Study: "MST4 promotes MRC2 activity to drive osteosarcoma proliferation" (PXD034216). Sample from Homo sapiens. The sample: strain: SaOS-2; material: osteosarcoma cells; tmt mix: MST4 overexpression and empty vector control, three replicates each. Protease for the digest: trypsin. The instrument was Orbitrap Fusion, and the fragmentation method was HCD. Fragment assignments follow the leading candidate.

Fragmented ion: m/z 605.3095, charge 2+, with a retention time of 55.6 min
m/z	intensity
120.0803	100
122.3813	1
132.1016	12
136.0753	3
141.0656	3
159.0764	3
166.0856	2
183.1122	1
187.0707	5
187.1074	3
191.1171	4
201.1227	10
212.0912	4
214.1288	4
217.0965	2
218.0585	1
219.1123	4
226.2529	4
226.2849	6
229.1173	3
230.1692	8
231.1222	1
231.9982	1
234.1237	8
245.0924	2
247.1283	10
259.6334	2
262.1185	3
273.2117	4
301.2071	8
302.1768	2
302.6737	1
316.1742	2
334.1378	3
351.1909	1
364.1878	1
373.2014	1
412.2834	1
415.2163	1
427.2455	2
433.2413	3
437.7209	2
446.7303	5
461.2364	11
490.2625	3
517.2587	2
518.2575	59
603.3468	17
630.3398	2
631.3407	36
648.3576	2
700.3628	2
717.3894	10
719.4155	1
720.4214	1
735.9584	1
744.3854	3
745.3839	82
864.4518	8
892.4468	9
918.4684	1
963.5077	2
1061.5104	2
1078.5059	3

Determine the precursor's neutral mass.
Neutral mass: 1208.604 Da; formula: (m/z − 1.00728) × 2.

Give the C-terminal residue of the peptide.
L/I (leucine or isoleucine).

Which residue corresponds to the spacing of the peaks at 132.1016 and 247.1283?
Spacing 115.0267 -> aspartate (D), residue mass 115.0269.

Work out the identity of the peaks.
- 132.1016: y1 +L
- 247.1283: y2 +D
- 301.2071: b1 +(tmt)-A
- 461.2364: b2 +C(cam)
- 518.2575: b3 +G
- 631.3407: b4 +L
- 745.3839: b5 +N
- 892.4468: b6 +F
- 1078.5059: b8 +AD
- 229.1173: y2-H2O
- 273.2117: a1
- 433.2413: a2
- 490.2625: a3
- 603.3468: a4
- 717.3894: a5
- 864.4518: a6
- 159.0764: AD-CO internal
- 187.0707: AD internal
- 191.1171: FA-CO internal
- 218.0585: C(cam)G internal
- 219.1123: FA internal
- 234.1237: NF-CO internal
- 262.1185: NF internal
- 334.1378: FAD internal
- 120.0803: imm(F)
- 230.1692: whole tag

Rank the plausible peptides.
(tmt)-AC(cam)GLNFADL (0.99)

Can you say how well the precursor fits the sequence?
The deviation from the calculated m/z of 605.3104 is -1.5 ppm.

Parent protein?
Synaptic vesicle membrane protein VAT-1 homolog (VAT1, Q99536), residues 85 to 93.